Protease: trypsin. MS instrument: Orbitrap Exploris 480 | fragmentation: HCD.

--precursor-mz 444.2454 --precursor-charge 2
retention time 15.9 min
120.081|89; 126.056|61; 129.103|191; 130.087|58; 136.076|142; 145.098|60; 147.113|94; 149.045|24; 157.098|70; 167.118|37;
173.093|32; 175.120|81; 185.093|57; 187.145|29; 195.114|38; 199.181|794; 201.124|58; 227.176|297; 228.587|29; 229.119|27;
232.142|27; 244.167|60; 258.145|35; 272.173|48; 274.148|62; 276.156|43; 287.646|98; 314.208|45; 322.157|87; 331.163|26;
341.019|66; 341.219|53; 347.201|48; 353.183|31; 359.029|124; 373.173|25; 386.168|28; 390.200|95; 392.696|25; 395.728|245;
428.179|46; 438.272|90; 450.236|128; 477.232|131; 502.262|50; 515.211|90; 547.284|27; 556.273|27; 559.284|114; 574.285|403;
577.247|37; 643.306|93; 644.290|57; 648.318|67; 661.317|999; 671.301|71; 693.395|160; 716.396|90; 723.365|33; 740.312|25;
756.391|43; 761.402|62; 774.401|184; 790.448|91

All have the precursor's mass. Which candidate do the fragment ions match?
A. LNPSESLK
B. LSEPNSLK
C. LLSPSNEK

(C)

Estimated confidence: 99%
Ion assignments: y1-H2O (129.103), y1-NH3 (130.087), y1 (147.113), internal SP-CO (157.098), internal SP (185.093), a2 (199.181), internal LS (201.124), b2 (227.176), y2-H2O (258.145), y2 (276.156), y5++ (287.646), b3 (314.208), y6-H2O++ (322.157), y6++ (331.163), y3-NH3 (373.173), internal SPSN (386.168), y3 (390.200), internal PSNE (428.179), y4 (477.232), y5-H2O (556.273), y5 (574.285), y6-H2O (643.306), y6-NH3 (644.290), y6 (661.317), b7-H2O (723.365), y7-H2O (756.391), y7 (774.401)